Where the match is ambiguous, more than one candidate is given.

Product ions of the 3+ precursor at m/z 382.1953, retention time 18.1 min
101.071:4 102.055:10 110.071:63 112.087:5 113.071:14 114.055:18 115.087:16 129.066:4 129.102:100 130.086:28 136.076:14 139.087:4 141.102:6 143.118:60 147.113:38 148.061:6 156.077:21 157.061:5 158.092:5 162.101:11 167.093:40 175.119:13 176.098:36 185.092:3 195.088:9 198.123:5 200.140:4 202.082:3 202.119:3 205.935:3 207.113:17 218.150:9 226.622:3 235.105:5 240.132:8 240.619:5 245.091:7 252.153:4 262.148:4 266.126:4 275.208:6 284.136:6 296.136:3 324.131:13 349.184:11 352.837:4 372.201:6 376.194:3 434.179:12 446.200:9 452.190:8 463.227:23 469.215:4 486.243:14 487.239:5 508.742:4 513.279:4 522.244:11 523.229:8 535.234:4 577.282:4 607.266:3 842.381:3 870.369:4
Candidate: RH(+57.02)ESSSEKK (speculative, 25%); else (+57.02)-RHESSSEKK (speculative, 15%); else something else (tentative, 60%)
Peak assignments (best match): 102.06 = E immonium, 110.07 = H immonium, 112.09 = R-NH3 immonium, 129.10 = y1-H2O, 130.09 = y1-NH3, 147.11 = y1, 167.09 = b2-H2O^2, 176.10 = b2^2, 240.62 = b3^2, 275.21 = y2, 284.14 = b4^2, 376.19 = parent-H2O^3, 842.38 = a7, 870.37 = b7

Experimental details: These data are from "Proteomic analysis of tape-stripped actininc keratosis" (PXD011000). Sample: Homo sapiens. Experimental condition: material: skin stratum corneum (tape strip); clinical group: actinic keratosis lesion. The proteins underwent trypsin digestion. Note that the data were acquired on Q Exactive with HCD fragmentation.